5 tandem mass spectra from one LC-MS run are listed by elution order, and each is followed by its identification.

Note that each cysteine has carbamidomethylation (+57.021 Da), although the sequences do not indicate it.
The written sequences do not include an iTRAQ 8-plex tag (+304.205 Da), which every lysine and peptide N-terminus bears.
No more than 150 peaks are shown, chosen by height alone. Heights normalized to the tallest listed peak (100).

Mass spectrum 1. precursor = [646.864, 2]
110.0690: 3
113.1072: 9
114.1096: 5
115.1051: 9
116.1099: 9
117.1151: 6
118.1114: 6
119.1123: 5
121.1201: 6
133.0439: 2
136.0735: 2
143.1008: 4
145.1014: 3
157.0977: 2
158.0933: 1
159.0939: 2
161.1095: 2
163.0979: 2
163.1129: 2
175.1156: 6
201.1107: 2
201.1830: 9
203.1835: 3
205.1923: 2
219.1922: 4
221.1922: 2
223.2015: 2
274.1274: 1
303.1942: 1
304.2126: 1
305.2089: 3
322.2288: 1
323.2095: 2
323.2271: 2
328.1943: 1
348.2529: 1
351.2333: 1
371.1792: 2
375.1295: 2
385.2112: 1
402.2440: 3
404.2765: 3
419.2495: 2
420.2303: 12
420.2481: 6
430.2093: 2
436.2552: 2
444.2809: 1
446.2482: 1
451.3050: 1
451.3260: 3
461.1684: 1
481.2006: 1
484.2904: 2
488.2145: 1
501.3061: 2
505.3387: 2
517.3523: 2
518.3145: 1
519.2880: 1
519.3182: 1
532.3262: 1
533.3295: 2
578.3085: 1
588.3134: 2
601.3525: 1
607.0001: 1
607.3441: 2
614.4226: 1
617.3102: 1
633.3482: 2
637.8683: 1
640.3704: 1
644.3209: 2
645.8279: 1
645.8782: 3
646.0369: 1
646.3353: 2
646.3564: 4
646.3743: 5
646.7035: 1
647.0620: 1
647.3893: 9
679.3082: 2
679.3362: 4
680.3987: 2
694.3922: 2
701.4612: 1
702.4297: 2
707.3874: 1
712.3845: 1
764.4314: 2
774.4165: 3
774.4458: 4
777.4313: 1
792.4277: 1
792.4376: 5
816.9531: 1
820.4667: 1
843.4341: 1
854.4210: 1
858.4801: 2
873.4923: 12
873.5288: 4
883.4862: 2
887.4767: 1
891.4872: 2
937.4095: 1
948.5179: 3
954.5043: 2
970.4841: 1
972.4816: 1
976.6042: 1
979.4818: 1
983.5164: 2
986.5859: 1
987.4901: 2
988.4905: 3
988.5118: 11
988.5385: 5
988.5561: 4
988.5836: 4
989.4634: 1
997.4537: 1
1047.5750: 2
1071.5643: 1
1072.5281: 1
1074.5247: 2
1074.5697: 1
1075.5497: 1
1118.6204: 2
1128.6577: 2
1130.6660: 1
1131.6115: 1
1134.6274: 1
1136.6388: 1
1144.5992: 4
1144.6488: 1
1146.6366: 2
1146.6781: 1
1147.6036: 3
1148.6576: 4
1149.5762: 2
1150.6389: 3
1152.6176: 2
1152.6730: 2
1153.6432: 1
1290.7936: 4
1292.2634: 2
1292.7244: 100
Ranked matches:
* DVCIVGVAR	0.90
Chemical formula: C48[13C]7H97N16[15N]O16S | Cleavages seen: 8 of 8 | Order not fixed by the main ion series: none
Annotated peaks: 1292.7244 -> parent; 420.2303 -> b1; 873.4923 -> y8; 113.1072 -> reporter ion; 115.1051 -> reporter ion; 116.1099 -> reporter ion; 118.1114 -> reporter ion; 121.1201 -> reporter ion; 117.1151 -> reporter ion; 175.1156 -> y1; 114.1096 -> reporter ion; 119.1123 -> reporter ion; 679.3362 -> b3; 774.4165 -> y7; 948.5179 -> b6; 402.2440 -> y4; 305.2089 -> whole tag; 1047.5750 -> b7; 501.3061 -> y5; 133.0439 -> immonium C(cam); 891.4872 -> b5; 484.2904 -> y5-NH3; 1118.6204 -> b8; 792.4277 -> b4; 158.0933 -> y1-NH3; 385.2112 -> y4-NH3; 637.8683 -> parent-H2O 2+; 328.1943 -> y3-NH3

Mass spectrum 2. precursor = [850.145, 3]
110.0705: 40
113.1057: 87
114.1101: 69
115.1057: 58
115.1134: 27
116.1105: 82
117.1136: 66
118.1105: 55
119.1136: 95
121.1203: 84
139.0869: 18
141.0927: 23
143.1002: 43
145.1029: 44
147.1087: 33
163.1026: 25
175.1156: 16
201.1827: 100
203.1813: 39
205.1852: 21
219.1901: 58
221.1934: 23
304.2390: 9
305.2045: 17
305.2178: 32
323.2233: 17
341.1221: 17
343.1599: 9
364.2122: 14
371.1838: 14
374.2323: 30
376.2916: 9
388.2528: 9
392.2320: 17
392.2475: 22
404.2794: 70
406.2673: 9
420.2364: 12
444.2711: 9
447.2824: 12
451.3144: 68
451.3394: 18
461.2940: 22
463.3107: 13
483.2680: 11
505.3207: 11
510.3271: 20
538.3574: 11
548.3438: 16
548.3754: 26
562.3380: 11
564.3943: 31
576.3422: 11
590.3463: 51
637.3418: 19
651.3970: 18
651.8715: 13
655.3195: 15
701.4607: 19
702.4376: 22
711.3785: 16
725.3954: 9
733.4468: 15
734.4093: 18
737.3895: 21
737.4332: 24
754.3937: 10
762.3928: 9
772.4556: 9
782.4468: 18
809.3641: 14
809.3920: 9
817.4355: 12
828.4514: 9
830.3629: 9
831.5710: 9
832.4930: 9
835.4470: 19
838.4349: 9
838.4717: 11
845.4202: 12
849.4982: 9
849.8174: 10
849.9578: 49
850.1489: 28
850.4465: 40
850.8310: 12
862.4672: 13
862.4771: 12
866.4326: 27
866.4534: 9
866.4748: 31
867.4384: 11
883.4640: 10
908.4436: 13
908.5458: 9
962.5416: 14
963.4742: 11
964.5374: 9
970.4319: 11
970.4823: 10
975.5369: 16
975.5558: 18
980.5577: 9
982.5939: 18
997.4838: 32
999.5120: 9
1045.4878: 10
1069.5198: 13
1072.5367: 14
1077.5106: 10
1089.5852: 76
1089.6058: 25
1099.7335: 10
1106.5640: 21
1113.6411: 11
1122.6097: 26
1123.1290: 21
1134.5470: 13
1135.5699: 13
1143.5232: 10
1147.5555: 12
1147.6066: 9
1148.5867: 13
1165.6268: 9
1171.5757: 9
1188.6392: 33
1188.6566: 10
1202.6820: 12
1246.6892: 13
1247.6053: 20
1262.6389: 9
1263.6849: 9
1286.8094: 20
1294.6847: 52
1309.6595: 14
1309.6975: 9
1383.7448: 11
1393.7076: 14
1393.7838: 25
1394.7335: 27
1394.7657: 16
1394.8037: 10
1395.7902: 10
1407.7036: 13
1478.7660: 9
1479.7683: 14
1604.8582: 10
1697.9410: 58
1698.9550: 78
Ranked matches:
* SVGADTQIADGERLPLAVK	0.90
Chemical formula: C97[13C]14H190N30[15N]2O35 | Cleavages seen: 8 of 18 | Order not fixed by the main ion series: V2-G3, A4-D5, Q7-D10, G11-L14, P15-L16, A17-V18
Annotated peaks: 119.1136 -> reporter ion; 113.1057 -> reporter ion; 121.1203 -> reporter ion; 116.1105 -> reporter ion; 114.1101 -> reporter ion; 451.3144 -> y1; 117.1136 -> reporter ion; 115.1057 -> reporter ion; 118.1105 -> reporter ion; 115.1134 -> reporter ion; 392.2475 -> b1; 1286.8094 -> y9; 835.4470 -> b6; 734.4093 -> b5; 548.3438 -> b3; 463.3107 -> a2; 817.4355 -> b6-H2O; 831.5710 -> y5; 964.5374 -> b16 2+; 1262.6389 -> b10

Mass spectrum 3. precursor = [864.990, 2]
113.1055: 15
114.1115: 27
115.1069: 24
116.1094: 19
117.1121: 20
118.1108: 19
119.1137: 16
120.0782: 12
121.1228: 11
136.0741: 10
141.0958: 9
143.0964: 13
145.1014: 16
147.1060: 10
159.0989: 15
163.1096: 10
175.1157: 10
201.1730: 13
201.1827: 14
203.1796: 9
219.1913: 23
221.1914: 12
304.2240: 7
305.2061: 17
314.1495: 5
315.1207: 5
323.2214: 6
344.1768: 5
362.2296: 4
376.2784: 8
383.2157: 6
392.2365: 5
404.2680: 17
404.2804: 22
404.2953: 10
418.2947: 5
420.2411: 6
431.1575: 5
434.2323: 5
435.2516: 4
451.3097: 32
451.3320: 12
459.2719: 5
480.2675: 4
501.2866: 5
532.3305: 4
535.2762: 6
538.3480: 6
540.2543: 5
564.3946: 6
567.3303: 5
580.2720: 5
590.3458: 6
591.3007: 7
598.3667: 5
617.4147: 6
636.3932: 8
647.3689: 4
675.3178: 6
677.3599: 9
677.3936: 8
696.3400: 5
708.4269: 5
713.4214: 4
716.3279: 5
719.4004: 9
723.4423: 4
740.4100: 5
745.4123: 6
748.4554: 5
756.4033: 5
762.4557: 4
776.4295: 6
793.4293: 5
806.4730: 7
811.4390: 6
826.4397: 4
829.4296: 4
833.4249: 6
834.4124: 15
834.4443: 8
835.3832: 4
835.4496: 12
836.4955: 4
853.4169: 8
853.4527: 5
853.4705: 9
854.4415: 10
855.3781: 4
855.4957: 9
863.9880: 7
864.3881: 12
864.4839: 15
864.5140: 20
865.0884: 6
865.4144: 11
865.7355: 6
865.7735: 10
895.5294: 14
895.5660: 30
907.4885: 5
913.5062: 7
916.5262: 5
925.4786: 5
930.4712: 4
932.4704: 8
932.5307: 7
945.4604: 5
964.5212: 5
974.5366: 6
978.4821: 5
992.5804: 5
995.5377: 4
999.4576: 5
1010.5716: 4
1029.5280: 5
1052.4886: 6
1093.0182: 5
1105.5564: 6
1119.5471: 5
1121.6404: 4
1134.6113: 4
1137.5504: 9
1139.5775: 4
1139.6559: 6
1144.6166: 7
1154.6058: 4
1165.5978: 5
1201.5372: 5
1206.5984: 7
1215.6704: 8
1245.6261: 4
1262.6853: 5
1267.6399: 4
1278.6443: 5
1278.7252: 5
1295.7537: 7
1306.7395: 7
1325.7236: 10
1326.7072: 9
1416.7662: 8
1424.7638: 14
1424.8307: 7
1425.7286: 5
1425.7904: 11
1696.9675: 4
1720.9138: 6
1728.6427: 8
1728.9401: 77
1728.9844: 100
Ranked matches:
* VWEDPSFIK	0.90
Chemical formula: C68[13C]14H125N17[15N]2O21 | Cleavages seen: 5 of 8 | Order not fixed by the main ion series: W2-E3, P5-F7
Annotated peaks: 1728.9844 -> parent; 451.3097 -> y1; 895.5660 -> y5; 114.1115 -> reporter ion; 115.1069 -> reporter ion; 404.2804 -> b1; 117.1121 -> reporter ion; 116.1094 -> reporter ion; 118.1108 -> reporter ion; 119.1137 -> reporter ion; 113.1055 -> reporter ion; 121.1228 -> reporter ion; 1325.7236 -> y8; 719.4004 -> b3; 376.2784 -> a1; 834.4443 -> b4; 564.3946 -> y2; 1165.5978 -> b7; 992.5804 -> y6-H2O; 1278.6443 -> b8; 1010.5716 -> y6

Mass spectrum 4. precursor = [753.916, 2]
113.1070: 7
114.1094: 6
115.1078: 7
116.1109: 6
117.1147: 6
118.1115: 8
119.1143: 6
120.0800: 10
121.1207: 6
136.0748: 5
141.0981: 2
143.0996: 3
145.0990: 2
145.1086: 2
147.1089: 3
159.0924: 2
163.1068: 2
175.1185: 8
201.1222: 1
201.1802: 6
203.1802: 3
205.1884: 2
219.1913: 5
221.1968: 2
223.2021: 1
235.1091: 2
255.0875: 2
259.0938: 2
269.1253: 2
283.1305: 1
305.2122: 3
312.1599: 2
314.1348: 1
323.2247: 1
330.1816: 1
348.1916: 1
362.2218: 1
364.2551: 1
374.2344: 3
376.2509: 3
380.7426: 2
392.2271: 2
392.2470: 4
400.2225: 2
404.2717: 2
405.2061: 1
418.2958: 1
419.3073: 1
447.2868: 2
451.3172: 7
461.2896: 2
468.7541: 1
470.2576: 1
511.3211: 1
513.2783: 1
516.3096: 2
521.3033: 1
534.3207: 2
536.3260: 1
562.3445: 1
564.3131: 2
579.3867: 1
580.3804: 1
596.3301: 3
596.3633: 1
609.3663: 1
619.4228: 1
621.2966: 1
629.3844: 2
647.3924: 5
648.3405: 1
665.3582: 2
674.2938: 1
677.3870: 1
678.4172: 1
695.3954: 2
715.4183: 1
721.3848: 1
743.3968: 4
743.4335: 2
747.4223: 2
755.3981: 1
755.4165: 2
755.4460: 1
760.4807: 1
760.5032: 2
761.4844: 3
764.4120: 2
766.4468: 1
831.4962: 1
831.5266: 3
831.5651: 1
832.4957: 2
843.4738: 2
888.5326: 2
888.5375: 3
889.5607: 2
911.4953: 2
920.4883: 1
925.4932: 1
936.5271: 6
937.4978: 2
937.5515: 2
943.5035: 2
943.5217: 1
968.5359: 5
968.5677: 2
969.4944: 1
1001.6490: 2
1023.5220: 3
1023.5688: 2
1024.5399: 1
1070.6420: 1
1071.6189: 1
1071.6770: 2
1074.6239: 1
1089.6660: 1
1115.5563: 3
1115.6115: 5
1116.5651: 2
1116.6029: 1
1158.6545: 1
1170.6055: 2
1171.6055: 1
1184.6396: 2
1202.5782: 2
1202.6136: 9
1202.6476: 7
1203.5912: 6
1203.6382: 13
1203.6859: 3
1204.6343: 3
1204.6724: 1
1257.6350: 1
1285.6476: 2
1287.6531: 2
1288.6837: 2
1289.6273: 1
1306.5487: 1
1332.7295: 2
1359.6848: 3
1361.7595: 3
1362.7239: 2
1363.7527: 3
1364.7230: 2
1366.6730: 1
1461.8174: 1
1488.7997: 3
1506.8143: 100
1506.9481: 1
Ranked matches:
* SFGFVTFLER	0.90
Chemical formula: C65[13C]7H107N16[15N]O18 | Cleavages seen: 8 of 9 | Order not fixed by the main ion series: F7-L8
Annotated peaks: 1506.8143 -> parent; 175.1185 -> y1; 118.1115 -> reporter ion; 115.1078 -> reporter ion; 113.1070 -> reporter ion; 114.1094 -> reporter ion; 121.1207 -> reporter ion; 116.1109 -> reporter ion; 117.1147 -> reporter ion; 119.1143 -> reporter ion; 968.5359 -> y8; 392.2470 -> b1; 743.3968 -> b4; 305.2122 -> whole tag; 1203.6859 -> b8; 596.3301 -> b3; 665.3582 -> y5; 911.4953 -> y7; 400.2225 -> y3-NH3; 1332.7295 -> b9; 564.3131 -> y4; 943.5035 -> b6; 925.4932 -> b6-H2O; 364.2551 -> a1; 511.3211 -> a2; 648.3405 -> y5-NH3; 521.3033 -> b2-H2O
Likely interfering peptide: AASILAGLSFSPEMQK (3+), giving 447.2868 -> b2; 451.3172 -> y1; 534.3207 -> b3; 760.4807 -> b5; 831.5266 -> b6; 888.5375 -> b7; 1170.6055 -> y7; 1257.6350 -> y8

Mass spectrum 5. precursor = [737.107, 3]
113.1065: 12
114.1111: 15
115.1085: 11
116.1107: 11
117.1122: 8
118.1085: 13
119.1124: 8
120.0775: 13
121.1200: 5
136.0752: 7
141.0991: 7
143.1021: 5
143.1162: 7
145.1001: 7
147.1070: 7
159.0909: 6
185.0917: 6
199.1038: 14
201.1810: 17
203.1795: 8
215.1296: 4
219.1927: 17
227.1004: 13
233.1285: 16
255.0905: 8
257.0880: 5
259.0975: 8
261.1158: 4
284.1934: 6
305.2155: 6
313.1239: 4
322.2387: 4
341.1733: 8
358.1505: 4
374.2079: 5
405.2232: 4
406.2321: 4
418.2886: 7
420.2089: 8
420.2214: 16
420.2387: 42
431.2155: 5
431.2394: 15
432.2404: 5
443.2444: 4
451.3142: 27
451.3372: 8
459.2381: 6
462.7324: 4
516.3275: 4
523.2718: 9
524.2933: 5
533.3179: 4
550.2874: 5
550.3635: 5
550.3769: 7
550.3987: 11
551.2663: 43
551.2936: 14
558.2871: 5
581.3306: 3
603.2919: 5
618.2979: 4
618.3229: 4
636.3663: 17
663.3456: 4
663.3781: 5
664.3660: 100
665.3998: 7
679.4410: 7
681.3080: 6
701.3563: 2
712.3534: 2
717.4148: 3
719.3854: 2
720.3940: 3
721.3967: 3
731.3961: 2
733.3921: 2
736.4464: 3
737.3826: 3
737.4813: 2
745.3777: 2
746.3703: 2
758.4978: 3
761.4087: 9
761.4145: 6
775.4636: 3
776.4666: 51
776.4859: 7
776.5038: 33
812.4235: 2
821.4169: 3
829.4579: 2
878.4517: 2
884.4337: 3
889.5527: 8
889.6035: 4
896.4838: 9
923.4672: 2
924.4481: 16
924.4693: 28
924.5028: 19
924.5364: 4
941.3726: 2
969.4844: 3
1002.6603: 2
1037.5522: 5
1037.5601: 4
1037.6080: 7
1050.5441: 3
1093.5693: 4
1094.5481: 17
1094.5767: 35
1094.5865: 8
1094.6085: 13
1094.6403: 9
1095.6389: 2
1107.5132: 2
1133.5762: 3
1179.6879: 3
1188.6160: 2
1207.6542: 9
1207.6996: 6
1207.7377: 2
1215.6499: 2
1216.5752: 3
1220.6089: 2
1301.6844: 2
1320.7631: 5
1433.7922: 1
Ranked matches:
* DMIPYIGLLLPEVK	0.99
Chemical formula: C90[13C]14H173N21[15N]2O26S | Cleavages seen: 12 of 13 | Order not fixed by the main ion series: M2-I3
Annotated peaks: 664.3660 -> b3; 420.2387 -> b1; 924.4693 -> b5; 451.3142 -> y1; 636.3663 -> a3; 114.1111 -> reporter ion; 118.1085 -> reporter ion; 113.1065 -> reporter ion; 115.1085 -> reporter ion; 116.1107 -> reporter ion; 896.4838 -> a5; 1207.6542 -> b8; 1094.5865 -> b7; 117.1122 -> reporter ion; 889.5527 -> y5; 119.1124 -> reporter ion; 136.0752 -> immonium Y; 679.4410 -> y3; 550.3769 -> y2; 776.4859 -> y4; 761.4145 -> b4; 284.1934 -> int IGL; 374.2079 -> int IPY; 1320.7631 -> b9; 121.1200 -> reporter ion; 1037.5601 -> b6; 1002.6603 -> y6

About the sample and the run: The sample material stems from Arachis hypogaea. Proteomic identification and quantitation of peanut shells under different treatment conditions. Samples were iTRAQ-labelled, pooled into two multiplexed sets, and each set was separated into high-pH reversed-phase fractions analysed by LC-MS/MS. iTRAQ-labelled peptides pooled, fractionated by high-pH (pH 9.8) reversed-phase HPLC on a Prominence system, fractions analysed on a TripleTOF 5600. The enzyme used for digestion was trypsin. Spectra from TripleTOF 5600.